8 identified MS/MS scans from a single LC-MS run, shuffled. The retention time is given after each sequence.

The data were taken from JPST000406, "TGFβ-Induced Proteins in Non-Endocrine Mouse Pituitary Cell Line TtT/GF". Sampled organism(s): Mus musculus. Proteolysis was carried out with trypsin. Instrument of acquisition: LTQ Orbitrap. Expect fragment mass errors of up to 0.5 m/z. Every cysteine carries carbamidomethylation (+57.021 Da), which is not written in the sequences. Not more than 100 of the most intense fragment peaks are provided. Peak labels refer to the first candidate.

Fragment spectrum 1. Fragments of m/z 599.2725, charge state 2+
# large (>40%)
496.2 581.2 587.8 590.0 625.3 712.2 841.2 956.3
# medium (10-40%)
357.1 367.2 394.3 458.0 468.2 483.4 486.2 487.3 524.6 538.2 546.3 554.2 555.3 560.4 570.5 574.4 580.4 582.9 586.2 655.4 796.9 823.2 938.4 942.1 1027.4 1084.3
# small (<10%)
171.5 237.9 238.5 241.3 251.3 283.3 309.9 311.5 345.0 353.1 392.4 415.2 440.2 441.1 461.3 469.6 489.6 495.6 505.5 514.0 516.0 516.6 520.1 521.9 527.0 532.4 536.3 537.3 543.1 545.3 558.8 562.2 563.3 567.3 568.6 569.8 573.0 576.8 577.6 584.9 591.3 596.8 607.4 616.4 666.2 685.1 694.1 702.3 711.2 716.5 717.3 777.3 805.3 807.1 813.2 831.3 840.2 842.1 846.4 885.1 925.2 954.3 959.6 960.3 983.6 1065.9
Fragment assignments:
y3 367.2
y4 496.2
y5 625.3
y6 712.2
y7 841.2
y8 956.3
y9 1027.4
y10 1084.3
b4 357.1
b5 486.2
b7 702.3
b8 831.3
b9 960.3
y8-H2O 938.4
b5-H2O 468.2
b8-H2O 813.2
p-H2O++ 590.0
y7 M+1 842.1
Proposed peptide: LGADESEEEGR[Label:13C(6)]
Confidence: very high
Eluted at 31.8 min

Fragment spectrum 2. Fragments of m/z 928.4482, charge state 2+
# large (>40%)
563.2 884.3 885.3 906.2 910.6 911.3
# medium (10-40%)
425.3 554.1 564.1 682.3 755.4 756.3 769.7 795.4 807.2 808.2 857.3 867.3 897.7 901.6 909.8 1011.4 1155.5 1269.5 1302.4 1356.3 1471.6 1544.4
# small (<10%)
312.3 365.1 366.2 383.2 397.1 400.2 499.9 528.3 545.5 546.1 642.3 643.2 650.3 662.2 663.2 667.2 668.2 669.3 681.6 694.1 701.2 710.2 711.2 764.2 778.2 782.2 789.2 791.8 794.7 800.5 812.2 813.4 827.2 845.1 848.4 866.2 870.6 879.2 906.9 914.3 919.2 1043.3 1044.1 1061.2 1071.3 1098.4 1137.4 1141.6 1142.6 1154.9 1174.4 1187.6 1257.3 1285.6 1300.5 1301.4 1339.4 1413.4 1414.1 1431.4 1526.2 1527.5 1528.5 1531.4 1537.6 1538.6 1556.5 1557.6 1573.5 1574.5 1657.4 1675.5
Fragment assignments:
y3 425.3
y4 554.1
y5 682.3
y6 795.4
y8 1011.4
y9 1098.4
y10 1155.5
y11 1269.5
y12 1356.3
y13 1471.6
y15++ 857.3
b7 701.2
b11 1061.2
b12 1174.4
b13 1302.4
b14 1431.4
b15 1544.4
b16 1675.5
y10-H2O 1137.4
y15-H2O++ 848.4
b9-H2O 827.2
b10-H2O 914.3
b11-H2O 1043.3
b13-NH3 1285.6
b14-H2O 1413.4
b15-NH3 1527.5
p-H2O++ 919.2
b15-NH3 M+1 1528.5
Proposed peptide: AALEDSNGSSELQEIMR[Label:13C(6)]
Confidence: very high
Eluted at 68.0 min

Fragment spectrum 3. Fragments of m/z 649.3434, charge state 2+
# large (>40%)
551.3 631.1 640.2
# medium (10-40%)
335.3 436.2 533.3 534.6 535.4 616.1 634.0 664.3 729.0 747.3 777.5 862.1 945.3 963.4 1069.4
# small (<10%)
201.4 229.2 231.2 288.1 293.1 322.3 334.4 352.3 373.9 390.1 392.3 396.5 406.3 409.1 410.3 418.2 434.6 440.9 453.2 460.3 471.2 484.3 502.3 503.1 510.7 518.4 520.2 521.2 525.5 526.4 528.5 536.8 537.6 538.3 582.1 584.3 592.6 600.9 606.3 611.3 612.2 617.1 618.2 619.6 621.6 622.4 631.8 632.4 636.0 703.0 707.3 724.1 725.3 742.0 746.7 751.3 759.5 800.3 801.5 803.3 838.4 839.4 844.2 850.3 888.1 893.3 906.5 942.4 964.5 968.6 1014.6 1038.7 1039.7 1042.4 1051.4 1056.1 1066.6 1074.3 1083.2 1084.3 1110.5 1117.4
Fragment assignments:
y3 335.3
y4 436.2
y5 551.3
y6 664.3
y7 777.5
y8 906.5
y9 1069.4
b2 229.2
b3 392.3
b4 521.2
b6 747.3
b8 963.4
y5-H2O 533.3
y7-H2O 759.5
b4-H2O 503.1
b8-H2O 945.3
b9-H2O 1042.4
a5 606.3
p-H2O++ 640.2
b8 M+1 964.5
Proposed peptide: EVYELLDTPGR[Label:13C(6)]
Confidence: very high
Eluted at 59.7 min

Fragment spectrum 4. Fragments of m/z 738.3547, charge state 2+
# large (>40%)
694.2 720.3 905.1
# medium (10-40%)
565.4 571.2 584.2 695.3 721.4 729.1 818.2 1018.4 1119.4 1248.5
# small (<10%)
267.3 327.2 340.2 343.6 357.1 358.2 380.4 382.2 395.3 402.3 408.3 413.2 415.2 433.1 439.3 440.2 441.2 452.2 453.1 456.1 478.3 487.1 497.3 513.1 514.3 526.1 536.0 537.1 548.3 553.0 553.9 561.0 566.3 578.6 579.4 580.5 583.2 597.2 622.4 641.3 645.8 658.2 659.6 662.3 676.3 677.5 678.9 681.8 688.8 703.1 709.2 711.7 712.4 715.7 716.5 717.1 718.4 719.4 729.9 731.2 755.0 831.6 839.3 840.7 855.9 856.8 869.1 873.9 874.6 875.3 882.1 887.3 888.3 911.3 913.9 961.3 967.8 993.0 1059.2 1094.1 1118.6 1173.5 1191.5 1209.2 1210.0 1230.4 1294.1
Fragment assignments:
y3 382.2
y4 497.3
y5 584.2
y6 731.2
y7 818.2
y8 905.1
y9 1018.4
y10 1119.4
y11 1248.5
b3 357.1
b5 571.2
b6 658.2
y8-H2O 887.3
b4-H2O 440.2
b8-NH3 875.3
b9-H2O 961.3
b11-H2O 1191.5
p-H2O++ 729.1
Proposed peptide: LNETLSSFSDDNK[Label:13C(6)]
Confidence: very high
Eluted at 47.1 min

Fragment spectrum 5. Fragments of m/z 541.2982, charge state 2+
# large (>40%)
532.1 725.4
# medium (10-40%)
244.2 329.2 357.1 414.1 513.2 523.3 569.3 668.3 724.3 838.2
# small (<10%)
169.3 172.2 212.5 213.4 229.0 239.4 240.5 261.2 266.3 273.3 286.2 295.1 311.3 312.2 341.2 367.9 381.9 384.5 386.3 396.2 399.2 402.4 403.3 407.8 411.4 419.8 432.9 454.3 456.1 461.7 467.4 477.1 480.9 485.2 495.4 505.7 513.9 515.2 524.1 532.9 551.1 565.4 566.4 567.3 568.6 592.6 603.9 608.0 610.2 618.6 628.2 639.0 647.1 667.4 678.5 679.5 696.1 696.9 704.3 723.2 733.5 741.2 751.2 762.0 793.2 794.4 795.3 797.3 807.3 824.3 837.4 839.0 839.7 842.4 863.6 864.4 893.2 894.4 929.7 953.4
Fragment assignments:
y3 341.2
y4 454.3
y5 569.3
y6 668.3
y7 725.4
y9 953.4
y9++ 477.1
y10++ 505.7
b3 244.2
b4 357.1
b5 414.1
b6 513.2
b7 628.2
b8 741.2
b9 842.4
b5-H2O 396.2
b6-H2O 495.4
b8-H2O 723.2
b8-NH3 724.3
a4 329.2
a6 485.2
p-H2O++ 532.1
Proposed peptide: AGDLGVDLTSK[Label:13C(6)]
Confidence: very high
Eluted at 46.5 min

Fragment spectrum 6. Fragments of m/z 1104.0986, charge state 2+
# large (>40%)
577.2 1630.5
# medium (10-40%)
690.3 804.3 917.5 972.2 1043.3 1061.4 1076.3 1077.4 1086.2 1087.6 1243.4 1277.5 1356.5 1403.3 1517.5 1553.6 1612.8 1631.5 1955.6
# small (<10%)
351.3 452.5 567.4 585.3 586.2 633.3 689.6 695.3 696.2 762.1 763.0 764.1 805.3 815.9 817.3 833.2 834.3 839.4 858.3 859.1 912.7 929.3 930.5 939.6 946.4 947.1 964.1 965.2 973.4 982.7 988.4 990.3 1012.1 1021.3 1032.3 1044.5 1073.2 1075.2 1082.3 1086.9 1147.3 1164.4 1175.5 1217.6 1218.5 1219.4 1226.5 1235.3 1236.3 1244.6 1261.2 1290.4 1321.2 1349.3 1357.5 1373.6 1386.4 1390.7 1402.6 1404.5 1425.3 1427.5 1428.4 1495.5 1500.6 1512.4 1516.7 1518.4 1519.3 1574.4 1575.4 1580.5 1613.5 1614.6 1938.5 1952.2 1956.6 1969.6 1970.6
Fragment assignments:
y3 351.3
y5 577.2
y6 690.3
y7 804.3
y8 917.5
y9 988.4
y11 1277.5
y12 1390.7
y13 1553.6
b7 817.3
b8 930.5
b11 1290.4
b12 1403.3
b13 1517.5
b14 1630.5
y12-NH3 1373.6
b9-NH3 1073.2
b12-NH3 1386.4
b13-NH3 1500.6
b14-H2O 1612.8
b14-NH3 1613.5
y7 M+1 805.3
b12 M+1 1404.5
b13 M+1 1518.4
b14-NH3 M+1 1614.6
b14 M+1 1631.5
Proposed peptide: DVLNLVYLCEALNLPEVAR[Label:13C(6)]
Confidence: very high
Eluted at 111.7 min

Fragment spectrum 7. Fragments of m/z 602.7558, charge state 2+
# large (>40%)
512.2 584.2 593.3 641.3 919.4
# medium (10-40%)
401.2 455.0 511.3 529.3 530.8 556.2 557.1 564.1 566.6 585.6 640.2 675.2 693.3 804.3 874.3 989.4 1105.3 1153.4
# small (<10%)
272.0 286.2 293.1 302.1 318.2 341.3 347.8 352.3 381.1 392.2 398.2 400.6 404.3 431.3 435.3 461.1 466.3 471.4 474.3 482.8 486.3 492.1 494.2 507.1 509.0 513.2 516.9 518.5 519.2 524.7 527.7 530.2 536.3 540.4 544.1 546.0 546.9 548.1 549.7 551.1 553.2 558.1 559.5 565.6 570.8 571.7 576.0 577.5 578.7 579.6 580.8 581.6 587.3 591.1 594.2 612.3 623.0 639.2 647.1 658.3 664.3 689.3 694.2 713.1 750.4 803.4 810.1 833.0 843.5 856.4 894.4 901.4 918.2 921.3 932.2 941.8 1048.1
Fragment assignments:
y3 398.2
y5 512.2
y6 641.3
y7 804.3
y8 919.4
y10 1105.3
b3 286.2
b4 401.2
b5 564.1
b6 693.3
y3-NH3 381.1
y8-H2O 901.4
b6-H2O 675.2
p-H2O++ 593.3
y5 M+1 513.2
b6 M+1 694.2
Proposed peptide: VGEDYEGGGCR[Label:13C(6)]
Confidence: very high
Eluted at 33.4 min

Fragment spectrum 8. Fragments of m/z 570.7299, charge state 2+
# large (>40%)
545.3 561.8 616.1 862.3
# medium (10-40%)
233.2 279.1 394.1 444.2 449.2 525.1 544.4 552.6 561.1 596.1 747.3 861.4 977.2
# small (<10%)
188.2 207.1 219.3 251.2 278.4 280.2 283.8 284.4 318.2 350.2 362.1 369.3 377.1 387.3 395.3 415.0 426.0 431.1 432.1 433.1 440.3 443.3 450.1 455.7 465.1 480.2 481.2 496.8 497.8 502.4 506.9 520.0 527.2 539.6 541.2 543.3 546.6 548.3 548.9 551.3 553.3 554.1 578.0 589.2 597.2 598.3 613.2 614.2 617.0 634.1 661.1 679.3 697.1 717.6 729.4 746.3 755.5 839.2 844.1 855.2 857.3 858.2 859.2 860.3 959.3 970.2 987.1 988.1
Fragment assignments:
y3 444.2
y4 545.3
y5 616.1
y6 747.3
y7 862.3
y8 977.2
b2 279.1
b3 394.1
b4 525.1
b5 596.1
b6 697.1
b7 857.3
b8 988.1
y5-H2O 598.3
b5-H2O 578.0
b6-H2O 679.3
b8-H2O 970.2
a2 251.2
p-H2O++ 561.8
b3 M+1 395.3
b5 M+1 597.2
y5 M+1 617.0
b7 M+1 858.2
Proposed peptide: YDDMATCMK[Label:13C(6)]
Confidence: very high
Eluted at 42.5 min